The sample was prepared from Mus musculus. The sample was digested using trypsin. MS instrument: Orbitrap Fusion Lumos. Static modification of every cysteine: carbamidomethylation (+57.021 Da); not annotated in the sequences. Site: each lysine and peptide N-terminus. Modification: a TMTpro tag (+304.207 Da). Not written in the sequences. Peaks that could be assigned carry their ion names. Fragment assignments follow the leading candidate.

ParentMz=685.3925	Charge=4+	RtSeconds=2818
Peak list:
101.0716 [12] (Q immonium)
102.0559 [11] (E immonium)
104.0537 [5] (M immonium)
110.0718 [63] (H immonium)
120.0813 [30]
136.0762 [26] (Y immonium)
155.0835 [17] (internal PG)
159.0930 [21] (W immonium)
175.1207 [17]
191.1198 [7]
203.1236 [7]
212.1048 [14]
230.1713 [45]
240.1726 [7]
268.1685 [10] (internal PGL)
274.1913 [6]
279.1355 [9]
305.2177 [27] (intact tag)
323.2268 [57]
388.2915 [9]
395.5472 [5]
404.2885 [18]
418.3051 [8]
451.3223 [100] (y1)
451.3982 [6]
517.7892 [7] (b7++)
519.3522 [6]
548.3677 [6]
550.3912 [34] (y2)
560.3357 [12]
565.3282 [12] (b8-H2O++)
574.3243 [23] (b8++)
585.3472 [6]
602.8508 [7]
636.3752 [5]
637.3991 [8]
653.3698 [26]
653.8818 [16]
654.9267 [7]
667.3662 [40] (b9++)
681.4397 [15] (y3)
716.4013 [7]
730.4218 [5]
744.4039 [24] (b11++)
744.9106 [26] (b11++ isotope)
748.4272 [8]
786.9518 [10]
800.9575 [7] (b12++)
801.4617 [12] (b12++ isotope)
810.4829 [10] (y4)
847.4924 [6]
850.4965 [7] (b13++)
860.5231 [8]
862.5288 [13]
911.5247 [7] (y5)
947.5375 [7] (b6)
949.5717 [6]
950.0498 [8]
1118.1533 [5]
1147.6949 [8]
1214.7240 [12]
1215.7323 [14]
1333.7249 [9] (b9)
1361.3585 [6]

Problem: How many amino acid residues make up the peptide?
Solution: It contains 19 residues.

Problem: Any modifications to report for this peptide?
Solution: No modifications to list.

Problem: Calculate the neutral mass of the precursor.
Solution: 2737.541 Da, obtained as 4 × (m/z − 1.00728).

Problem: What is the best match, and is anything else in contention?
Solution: HGVSYVSLWPGLVQTEMVK (confidence 90%)

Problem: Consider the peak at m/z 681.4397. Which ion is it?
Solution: m/z 681.4397 is y3: the last 3 residues (MVK), charge 1+.

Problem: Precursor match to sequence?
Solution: The theoretical value, m/z 685.3853, yields a relative error of +10.5 ppm.